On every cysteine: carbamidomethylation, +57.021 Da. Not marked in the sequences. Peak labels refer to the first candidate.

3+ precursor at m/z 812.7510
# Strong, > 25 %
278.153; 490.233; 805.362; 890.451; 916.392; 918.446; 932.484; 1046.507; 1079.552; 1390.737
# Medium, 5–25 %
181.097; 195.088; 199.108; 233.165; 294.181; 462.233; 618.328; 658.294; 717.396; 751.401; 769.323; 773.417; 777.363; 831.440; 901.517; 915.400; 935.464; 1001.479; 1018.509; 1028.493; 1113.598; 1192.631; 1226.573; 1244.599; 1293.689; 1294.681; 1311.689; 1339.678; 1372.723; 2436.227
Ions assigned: 278.153 is y2+ | 490.233 is y4+ | 618.328 is y5+ | 717.396 is y6+ | 831.440 is y7+ | 932.484 is y8+ | 1079.552 is y9+ | 1192.631 is y10+ | 1293.689 is y11+ | 1390.737 is y12+ | 195.088 is b2+ | 658.294 is b6+ | 805.362 is b7+ | 918.446 is b8+ | 1046.507 is b9+ | 1244.599 is b11+ | 1372.723 is y12-H2O+ | 1028.493 is b9-H2O+ | 1339.678 is b12-H2O+ | 777.363 is a7+ | 890.451 is a8+ | 1018.509 is a9+ | 2436.227 is parent+ | 181.097 is internal-PT-H2O | 199.108 is internal-PT | 462.233 is internal-FTNV | 1294.681 is y11+ isotope
Putative peptide: HGDKGYFIQPTIFTNVKPDMK (99%)
PTMs: none
Molecular formula: C112H170N28O31S
Theoretical neutral mass: 2435.2308 Da
Error: +0.2 ppm
Explained intensity: 81%
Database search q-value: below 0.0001
Source protein: Aldehyde dehydrogenase (SMACR_08869, A0A8S8ZEQ2)
Position in protein: 372-392
Observed mass: 2435.231 Da
Stretches of unproven order: H1-G2, D3-Y6, P18-D19, M20-K21

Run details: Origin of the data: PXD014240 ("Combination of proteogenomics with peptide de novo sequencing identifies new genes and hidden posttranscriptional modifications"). The sample material stems from Sordaria macrospora. Conditions of this sample: strain: R19027 (wild type); genotype: wild type; genome: PRJNA391581; material: mycelium; time: 7 days; medium: BMM liquid medium; method: trypsin digestion, pH 8. Digested with trypsin.